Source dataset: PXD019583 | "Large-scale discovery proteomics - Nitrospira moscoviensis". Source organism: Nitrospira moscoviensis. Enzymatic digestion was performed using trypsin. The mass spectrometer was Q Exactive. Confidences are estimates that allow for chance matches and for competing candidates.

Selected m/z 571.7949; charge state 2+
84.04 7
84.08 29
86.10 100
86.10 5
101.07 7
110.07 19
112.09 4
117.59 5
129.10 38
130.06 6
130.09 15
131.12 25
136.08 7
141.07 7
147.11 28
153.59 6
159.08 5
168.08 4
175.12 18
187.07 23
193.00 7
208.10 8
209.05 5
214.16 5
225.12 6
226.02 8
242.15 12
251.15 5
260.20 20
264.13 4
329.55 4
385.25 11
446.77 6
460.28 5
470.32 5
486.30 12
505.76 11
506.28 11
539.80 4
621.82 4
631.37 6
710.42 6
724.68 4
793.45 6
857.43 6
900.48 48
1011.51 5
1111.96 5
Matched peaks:
84.04 → E-H2O immonium
84.08 → K-NH3 immonium
86.10 → L/I immonium
110.07 → H immonium
129.10 → y1-H2O
130.09 → y1-NH3
147.11 → y1
159.08 → a2
187.07 → b2
260.20 → y2
460.28 → y4
539.80 → precursor-CH4SO 2+
710.42 → y6
793.45 → y7-CH4SO
Proposed peptide: GEVM[+15.9949]HLAELK, confident, 99%
Chemical formula: C49H83N13O16S
Monoisotopic mass: 1141.5801 Da
Precursor error: -4.3 ppm
Matched intensity: 51%
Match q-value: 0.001
Observed mass: 1141.575 Da